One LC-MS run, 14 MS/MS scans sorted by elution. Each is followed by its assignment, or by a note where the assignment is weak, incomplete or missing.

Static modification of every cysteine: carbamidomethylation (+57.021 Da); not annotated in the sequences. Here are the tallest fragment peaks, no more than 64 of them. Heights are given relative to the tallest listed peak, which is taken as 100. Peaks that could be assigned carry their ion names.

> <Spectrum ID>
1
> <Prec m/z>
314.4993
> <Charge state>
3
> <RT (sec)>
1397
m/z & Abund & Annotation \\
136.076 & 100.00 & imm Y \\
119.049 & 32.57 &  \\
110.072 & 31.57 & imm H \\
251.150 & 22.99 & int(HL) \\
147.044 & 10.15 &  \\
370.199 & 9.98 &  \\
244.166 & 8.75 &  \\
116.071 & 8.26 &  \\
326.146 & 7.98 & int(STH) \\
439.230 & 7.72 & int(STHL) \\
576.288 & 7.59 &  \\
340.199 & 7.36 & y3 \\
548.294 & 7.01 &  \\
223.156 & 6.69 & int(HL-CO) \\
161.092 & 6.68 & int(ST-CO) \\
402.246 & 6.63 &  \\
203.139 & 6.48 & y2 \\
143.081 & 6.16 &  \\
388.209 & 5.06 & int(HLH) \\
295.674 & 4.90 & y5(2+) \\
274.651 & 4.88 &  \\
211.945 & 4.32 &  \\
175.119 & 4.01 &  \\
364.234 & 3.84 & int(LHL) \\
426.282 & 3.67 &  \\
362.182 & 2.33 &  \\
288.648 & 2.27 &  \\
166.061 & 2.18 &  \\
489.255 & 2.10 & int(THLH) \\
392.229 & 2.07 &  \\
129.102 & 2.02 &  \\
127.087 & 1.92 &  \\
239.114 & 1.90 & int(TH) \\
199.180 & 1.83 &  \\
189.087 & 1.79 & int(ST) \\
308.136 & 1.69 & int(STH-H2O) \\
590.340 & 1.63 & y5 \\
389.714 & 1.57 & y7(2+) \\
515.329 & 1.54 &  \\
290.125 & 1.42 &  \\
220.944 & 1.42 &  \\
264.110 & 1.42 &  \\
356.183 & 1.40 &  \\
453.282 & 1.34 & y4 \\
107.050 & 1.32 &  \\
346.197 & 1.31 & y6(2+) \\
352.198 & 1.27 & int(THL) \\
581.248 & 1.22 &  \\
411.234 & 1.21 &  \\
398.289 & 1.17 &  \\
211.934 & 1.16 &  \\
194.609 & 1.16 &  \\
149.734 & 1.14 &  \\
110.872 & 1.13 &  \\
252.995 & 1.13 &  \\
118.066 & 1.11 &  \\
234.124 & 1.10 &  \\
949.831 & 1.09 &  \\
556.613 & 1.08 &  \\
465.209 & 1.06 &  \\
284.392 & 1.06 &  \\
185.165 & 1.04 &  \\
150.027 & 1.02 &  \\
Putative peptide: YSTHLHLA
Reliability: 0.95
Molecular formula: C43H64N12O12
Share of listed intensity explained: 59%
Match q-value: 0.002
Precursor neutral mass: 940.476 Da

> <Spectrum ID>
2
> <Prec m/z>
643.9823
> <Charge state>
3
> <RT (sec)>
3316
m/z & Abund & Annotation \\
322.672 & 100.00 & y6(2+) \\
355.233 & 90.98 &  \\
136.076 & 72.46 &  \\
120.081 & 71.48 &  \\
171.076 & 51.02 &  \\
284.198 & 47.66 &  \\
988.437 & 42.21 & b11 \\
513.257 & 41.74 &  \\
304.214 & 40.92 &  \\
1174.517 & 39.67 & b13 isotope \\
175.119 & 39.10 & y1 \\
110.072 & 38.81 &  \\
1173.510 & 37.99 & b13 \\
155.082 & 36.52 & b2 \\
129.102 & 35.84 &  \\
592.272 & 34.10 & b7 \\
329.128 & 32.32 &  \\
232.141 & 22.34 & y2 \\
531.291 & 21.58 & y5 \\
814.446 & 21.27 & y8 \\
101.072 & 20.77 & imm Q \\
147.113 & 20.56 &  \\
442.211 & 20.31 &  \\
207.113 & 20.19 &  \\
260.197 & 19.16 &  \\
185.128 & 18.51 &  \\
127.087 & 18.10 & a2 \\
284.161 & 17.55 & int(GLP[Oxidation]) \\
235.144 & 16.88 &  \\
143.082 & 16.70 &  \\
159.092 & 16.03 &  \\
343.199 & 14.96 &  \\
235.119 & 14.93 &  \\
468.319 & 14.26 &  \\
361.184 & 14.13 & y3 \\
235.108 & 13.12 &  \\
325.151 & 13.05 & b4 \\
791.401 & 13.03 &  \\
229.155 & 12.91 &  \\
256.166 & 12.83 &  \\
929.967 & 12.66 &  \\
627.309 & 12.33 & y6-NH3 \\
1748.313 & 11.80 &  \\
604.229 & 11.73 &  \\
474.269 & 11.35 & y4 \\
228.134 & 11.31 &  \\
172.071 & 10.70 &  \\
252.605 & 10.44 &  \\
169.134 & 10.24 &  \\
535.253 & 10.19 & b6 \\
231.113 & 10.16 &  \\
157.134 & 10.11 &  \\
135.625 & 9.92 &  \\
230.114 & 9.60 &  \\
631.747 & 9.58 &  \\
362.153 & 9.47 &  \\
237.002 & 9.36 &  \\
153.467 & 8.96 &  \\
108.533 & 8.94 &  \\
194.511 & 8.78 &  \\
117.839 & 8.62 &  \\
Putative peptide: GPP[Oxidation]GPP[Oxidation]GPP[Oxidation]GEQGLP[Oxidation]GLEGR
Reliability: 0.60
Next best: none of these (prob. 0.40)
Precursor neutral mass: 1928.925 Da

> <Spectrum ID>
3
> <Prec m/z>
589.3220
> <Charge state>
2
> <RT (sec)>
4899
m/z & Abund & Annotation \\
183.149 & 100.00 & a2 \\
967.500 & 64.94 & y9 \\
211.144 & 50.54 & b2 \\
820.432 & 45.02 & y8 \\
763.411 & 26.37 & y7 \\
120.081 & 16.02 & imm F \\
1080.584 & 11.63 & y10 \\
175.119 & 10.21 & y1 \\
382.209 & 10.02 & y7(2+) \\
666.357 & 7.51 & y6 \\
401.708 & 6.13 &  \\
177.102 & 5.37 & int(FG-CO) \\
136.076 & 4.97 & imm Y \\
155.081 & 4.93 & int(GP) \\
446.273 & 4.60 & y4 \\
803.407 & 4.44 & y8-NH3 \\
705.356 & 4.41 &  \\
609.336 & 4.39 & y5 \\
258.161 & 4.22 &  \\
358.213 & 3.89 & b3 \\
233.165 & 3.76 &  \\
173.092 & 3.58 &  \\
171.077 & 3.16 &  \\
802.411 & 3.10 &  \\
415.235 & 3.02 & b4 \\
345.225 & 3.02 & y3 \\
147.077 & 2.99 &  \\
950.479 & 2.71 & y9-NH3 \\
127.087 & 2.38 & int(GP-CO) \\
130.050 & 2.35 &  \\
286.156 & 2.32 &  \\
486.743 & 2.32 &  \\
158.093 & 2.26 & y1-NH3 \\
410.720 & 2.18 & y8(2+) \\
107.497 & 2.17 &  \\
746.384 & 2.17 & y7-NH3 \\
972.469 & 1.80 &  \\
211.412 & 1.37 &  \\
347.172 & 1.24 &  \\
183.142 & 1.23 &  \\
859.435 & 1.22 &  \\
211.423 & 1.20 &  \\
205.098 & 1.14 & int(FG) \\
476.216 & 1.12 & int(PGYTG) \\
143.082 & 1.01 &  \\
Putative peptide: PLFGPGYTGIR
Reliability: 0.99
Molecular formula: C56H84N14O14
Share of listed intensity explained: 89%
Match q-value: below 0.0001
Precursor neutral mass: 1176.629 Da

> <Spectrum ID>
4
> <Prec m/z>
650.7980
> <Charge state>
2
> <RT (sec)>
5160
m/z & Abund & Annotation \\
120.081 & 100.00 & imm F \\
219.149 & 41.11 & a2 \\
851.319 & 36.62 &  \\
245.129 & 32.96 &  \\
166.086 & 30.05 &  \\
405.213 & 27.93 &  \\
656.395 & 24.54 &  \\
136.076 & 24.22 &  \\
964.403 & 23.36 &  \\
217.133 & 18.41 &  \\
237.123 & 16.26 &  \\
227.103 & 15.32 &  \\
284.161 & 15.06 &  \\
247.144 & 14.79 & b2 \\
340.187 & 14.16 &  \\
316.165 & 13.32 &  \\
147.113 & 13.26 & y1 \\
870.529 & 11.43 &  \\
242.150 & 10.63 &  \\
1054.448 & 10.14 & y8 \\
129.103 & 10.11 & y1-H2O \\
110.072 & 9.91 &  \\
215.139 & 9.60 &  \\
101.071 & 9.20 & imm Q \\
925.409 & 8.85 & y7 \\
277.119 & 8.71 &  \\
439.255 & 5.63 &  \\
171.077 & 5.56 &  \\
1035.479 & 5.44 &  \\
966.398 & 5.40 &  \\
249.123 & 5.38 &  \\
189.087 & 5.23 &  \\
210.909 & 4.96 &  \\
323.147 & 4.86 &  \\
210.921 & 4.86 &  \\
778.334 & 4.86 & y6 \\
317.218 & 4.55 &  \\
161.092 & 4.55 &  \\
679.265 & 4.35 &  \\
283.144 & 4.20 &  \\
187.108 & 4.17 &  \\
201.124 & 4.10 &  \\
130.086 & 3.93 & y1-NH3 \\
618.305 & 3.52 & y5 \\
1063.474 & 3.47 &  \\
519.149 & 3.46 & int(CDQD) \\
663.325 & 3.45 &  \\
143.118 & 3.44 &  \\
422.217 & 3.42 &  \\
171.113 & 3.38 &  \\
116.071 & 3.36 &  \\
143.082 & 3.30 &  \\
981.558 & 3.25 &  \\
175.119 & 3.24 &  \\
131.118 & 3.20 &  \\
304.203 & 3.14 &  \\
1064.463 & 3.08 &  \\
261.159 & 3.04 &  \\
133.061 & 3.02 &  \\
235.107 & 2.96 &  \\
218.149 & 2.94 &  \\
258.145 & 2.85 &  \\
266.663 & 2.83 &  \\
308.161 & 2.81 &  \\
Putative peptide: VFEFCDQDLK
Reliability: 0.85
Next best: none of these (prob. 0.15)
Molecular formula: C58H85N13O19S
Share of listed intensity explained: 32%
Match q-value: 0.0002
Precursor neutral mass: 1299.581 Da

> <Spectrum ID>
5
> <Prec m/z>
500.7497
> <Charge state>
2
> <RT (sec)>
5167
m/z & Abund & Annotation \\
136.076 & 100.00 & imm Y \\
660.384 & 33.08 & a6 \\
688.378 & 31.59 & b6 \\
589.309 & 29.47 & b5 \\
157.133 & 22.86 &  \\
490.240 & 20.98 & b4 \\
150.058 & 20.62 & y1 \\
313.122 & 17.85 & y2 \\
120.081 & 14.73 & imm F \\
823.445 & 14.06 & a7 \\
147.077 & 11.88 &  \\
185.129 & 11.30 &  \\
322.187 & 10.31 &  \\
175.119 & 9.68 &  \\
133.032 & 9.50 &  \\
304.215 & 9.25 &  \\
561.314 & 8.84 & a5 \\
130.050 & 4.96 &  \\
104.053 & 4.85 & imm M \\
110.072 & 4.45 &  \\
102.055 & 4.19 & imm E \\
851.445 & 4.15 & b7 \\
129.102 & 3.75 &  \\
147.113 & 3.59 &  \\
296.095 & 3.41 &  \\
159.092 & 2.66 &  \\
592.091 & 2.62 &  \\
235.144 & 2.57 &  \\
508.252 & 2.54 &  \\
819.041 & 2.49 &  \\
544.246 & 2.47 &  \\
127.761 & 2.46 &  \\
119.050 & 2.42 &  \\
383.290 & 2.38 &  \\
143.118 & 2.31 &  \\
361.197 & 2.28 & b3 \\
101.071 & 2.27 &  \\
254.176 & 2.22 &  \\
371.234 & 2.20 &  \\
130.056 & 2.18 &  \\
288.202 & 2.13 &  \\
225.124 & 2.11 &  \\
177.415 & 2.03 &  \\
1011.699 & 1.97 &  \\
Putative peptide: RGFEVVYM
Reliability: 0.98
Molecular formula: C46H69N11O12S
Share of listed intensity explained: 68%
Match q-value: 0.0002
Precursor neutral mass: 999.485 Da

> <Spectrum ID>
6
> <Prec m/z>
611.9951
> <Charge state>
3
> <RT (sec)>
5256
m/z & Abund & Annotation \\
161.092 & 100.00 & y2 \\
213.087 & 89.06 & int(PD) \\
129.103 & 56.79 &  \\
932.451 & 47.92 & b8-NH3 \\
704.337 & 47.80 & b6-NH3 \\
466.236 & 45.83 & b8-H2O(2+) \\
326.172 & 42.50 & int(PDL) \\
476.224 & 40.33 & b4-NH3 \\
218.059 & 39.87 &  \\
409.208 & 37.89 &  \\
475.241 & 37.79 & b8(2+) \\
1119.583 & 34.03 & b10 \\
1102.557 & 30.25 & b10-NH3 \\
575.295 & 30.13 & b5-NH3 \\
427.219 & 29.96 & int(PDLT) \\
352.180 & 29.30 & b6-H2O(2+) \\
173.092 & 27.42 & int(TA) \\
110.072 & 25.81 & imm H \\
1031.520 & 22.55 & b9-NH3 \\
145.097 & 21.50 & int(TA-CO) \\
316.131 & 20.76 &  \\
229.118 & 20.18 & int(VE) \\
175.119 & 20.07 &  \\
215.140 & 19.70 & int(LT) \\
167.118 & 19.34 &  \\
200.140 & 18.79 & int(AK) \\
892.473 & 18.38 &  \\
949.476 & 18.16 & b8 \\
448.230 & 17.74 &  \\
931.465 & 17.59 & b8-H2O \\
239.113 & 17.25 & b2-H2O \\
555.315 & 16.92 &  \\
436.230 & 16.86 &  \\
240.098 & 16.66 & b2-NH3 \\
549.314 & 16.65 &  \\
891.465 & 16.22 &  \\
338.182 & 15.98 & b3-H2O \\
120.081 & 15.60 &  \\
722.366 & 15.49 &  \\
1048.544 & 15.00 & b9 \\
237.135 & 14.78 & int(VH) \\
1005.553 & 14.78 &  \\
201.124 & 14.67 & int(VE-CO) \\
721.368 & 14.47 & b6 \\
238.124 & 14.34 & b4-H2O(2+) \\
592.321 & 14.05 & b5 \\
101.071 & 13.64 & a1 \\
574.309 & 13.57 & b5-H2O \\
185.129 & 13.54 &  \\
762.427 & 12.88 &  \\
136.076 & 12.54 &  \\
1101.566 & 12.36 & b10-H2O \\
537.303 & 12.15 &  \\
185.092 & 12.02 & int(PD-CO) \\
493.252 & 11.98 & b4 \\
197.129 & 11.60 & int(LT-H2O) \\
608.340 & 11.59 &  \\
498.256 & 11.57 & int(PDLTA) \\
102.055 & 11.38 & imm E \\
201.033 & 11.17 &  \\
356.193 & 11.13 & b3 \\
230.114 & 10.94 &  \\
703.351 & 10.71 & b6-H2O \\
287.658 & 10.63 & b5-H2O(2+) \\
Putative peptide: QQVHVELDVAKPDLTAA
Reliability: 0.99
Molecular formula: C80H132N22O27
Share of listed intensity explained: 71%
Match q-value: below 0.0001
Precursor neutral mass: 1832.963 Da

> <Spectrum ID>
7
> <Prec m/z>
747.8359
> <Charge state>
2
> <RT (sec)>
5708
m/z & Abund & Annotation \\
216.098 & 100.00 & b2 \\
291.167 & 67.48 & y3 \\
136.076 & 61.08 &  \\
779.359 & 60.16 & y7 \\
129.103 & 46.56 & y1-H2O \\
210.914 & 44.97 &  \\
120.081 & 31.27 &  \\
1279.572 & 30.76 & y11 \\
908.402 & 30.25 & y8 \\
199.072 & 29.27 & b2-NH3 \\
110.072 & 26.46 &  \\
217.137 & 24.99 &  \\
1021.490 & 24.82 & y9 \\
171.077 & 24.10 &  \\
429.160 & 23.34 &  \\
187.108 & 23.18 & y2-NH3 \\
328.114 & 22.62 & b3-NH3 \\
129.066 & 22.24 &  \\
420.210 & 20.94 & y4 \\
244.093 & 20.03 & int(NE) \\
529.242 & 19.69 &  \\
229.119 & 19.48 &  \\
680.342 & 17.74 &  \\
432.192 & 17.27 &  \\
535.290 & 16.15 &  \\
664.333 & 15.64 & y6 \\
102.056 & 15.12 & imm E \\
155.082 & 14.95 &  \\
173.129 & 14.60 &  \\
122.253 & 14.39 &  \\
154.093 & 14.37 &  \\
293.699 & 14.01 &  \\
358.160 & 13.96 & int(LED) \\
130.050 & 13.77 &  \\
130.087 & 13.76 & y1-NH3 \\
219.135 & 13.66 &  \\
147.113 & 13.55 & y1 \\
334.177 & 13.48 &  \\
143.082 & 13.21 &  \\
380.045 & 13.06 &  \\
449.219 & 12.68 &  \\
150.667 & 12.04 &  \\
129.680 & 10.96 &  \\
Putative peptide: TNEELEDMLESGK
Reliability: 0.99
Molecular formula: C60H99N15O27S
Share of listed intensity explained: 51%
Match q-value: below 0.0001
Precursor neutral mass: 1493.657 Da

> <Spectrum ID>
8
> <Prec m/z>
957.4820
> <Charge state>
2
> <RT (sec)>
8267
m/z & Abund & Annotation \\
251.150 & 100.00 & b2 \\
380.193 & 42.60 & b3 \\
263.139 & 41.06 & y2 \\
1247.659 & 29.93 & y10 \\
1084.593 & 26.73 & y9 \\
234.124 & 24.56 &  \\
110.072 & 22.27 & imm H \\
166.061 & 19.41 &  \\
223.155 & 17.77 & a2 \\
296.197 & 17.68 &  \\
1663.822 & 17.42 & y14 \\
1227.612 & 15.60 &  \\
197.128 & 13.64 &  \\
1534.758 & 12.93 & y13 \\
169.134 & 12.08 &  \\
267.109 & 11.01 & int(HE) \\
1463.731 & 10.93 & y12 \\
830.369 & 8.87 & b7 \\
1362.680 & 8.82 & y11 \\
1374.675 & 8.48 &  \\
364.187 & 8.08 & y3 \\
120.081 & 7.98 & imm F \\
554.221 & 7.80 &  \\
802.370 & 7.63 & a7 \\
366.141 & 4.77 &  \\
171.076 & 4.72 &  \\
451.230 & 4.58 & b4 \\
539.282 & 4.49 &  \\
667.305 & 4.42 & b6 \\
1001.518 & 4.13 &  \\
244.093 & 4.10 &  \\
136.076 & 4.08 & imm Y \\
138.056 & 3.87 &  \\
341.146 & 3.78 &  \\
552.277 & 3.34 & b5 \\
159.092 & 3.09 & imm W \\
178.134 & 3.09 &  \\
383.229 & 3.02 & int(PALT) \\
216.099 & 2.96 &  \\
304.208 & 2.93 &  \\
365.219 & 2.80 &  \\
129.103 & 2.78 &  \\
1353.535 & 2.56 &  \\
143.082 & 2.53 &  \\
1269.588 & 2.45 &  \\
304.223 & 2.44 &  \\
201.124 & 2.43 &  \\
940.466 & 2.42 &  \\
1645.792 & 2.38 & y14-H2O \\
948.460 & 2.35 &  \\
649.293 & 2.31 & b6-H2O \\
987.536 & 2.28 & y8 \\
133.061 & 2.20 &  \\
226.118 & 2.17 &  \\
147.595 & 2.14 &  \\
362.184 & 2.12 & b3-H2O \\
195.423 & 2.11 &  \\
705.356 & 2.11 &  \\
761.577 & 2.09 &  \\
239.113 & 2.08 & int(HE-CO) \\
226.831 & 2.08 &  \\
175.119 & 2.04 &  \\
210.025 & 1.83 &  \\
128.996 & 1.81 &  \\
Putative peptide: LHEATDYPWRPALTPF
Reliability: 0.99
Molecular formula: C91H128N22O24
Share of listed intensity explained: 67%
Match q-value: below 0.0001
Precursor neutral mass: 1912.949 Da

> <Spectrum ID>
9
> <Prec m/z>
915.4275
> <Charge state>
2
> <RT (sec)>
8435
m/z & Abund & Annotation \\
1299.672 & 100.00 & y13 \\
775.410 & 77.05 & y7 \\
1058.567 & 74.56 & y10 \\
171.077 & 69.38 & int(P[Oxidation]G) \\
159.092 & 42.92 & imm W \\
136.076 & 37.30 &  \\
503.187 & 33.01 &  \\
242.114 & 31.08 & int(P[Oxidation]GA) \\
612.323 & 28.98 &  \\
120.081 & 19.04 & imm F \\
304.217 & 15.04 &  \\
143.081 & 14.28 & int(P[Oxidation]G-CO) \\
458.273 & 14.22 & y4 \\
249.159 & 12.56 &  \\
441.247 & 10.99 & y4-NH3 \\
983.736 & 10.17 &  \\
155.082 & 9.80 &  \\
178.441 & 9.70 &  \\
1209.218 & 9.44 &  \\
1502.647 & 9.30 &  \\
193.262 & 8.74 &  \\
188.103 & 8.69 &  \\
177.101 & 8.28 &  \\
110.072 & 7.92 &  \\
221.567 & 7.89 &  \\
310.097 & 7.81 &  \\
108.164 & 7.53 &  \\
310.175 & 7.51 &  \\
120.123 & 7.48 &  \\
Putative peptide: GDDGWP[Oxidation]GAP[Oxidation]GLP[Oxidation]GFP[Oxidation]GLR
Reliability: 0.40
Next best: none of these (prob. 0.60)
Precursor neutral mass: 1828.840 Da

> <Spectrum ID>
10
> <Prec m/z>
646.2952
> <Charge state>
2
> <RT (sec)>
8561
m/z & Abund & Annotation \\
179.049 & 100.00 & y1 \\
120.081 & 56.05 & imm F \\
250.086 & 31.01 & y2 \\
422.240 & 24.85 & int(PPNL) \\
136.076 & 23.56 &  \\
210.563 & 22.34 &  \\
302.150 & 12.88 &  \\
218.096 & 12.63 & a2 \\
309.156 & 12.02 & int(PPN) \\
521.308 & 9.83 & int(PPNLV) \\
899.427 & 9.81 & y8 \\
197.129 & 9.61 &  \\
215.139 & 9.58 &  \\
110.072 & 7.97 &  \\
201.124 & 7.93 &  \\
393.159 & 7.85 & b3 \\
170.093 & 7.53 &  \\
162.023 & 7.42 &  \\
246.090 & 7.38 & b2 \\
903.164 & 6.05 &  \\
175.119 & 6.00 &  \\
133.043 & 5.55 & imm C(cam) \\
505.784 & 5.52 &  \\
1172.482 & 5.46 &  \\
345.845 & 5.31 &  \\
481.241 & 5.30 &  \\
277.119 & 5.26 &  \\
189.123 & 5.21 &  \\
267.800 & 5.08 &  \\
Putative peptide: NMFPPNLVEAC
Reliability: 0.70
Next best: none of these (prob. 0.30)
Precursor neutral mass: 1290.576 Da

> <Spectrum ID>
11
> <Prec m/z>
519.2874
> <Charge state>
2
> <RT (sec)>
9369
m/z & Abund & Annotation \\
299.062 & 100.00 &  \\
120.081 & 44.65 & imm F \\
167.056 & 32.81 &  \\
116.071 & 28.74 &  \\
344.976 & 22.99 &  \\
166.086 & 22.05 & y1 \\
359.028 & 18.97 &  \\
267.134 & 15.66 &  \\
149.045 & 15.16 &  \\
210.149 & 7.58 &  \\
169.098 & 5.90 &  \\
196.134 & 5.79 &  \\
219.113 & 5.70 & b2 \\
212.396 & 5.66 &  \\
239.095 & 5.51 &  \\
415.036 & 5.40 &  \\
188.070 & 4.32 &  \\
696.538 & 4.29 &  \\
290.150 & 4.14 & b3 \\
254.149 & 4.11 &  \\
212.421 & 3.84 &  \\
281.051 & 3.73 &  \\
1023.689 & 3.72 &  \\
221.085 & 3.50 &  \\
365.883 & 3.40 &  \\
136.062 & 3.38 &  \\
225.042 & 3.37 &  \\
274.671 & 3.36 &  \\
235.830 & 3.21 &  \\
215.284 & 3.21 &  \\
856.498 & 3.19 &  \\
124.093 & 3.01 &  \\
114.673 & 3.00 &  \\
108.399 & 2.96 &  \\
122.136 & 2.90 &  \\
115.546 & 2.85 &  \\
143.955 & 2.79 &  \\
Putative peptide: FAATPSLALF
Reliability: 0.35
Next best: none of these (prob. 0.65)
Precursor neutral mass: 1036.560 Da

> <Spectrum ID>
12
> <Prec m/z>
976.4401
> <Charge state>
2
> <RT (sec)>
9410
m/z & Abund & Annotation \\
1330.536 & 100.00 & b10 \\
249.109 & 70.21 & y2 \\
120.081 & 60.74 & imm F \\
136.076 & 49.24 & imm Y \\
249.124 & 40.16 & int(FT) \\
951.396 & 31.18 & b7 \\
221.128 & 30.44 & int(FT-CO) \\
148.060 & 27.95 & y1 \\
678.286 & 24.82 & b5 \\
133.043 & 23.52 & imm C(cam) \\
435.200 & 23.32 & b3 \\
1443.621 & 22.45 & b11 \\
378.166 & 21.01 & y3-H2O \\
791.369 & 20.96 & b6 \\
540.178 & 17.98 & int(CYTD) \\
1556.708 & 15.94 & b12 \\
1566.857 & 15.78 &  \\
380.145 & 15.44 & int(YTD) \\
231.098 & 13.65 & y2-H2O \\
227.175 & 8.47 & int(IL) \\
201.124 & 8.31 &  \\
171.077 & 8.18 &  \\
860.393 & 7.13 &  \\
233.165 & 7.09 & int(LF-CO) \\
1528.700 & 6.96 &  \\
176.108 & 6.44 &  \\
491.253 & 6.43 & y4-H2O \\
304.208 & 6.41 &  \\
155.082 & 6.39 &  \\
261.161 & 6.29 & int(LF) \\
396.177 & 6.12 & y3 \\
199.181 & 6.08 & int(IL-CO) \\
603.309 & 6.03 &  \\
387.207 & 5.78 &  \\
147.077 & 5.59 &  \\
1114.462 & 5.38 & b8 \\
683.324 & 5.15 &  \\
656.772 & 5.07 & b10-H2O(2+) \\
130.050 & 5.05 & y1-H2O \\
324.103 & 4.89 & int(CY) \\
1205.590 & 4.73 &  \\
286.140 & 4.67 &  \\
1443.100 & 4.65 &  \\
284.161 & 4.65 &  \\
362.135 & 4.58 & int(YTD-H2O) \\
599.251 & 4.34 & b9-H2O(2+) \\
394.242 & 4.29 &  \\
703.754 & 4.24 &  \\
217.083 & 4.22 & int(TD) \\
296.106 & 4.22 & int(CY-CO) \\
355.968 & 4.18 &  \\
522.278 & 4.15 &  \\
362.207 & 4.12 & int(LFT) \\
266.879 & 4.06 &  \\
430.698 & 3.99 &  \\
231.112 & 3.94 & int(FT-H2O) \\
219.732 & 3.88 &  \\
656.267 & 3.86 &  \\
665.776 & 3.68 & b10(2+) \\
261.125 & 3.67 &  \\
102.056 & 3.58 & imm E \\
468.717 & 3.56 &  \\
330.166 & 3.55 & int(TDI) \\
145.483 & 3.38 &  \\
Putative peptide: RYDQDLCYTDILFTE
Reliability: 0.99
Molecular formula: C86H126N20O30S
Share of listed intensity explained: 82%
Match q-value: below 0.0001
Precursor neutral mass: 1950.866 Da

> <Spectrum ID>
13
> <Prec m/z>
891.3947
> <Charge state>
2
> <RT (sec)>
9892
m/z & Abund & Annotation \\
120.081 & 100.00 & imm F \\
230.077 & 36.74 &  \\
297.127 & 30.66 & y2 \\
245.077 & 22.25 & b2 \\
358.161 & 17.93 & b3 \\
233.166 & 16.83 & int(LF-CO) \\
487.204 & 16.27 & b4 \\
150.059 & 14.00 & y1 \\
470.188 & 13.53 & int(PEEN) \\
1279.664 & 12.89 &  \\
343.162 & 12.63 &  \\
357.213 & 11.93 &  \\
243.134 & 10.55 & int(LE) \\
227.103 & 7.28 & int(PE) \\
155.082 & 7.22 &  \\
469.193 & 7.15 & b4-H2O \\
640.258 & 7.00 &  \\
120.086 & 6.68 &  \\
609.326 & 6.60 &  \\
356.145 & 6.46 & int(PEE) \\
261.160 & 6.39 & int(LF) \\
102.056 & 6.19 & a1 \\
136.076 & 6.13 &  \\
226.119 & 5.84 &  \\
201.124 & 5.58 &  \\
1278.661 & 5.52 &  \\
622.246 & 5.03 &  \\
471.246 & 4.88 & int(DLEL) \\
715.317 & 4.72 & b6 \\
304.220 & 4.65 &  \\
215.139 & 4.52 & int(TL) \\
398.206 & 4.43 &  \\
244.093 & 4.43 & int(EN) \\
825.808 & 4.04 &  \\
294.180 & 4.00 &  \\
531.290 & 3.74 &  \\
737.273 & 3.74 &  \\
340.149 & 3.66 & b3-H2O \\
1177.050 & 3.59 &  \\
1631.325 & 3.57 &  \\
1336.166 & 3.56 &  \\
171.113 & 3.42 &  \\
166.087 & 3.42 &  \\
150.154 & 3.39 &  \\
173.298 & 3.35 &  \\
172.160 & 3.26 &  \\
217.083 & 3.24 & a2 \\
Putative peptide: EDLELDPEENSTLFM
Reliability: 0.90
Molecular formula: C76H116N16O31S
Share of listed intensity explained: 62%
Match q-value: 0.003
Precursor neutral mass: 1780.775 Da

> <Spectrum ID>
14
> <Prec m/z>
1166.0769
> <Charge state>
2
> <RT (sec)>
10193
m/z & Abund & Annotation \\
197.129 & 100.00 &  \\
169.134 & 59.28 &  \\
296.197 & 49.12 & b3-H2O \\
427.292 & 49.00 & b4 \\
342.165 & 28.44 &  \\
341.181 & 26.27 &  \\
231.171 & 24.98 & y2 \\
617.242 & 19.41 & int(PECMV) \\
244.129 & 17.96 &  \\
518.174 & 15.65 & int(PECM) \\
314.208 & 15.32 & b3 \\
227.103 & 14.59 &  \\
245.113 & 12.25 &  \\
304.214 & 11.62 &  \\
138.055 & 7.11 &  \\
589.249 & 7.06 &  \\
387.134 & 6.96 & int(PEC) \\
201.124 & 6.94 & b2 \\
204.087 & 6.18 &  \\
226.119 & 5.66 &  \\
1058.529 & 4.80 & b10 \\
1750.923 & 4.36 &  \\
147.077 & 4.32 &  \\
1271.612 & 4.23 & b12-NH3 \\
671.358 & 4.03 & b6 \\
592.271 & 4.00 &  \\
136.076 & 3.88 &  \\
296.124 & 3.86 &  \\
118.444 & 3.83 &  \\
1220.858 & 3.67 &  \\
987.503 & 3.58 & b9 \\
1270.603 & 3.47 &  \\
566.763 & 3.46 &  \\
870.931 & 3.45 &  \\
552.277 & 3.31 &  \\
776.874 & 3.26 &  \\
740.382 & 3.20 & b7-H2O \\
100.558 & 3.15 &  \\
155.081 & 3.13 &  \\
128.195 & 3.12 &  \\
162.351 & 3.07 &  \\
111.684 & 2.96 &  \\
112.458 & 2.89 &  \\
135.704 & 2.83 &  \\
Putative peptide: SILIDESTQATEPECMVPVVL
Reliability: 0.90
Molecular formula: C100H167N23O36S2
Share of listed intensity explained: 36%
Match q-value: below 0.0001
Precursor neutral mass: 2330.139 Da

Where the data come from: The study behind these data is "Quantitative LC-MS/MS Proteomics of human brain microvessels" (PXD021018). Taxon: Homo sapiens. Proteins were cut into peptides with trypsin. Spectra from Q Exactive HF, fragmentation method HCD.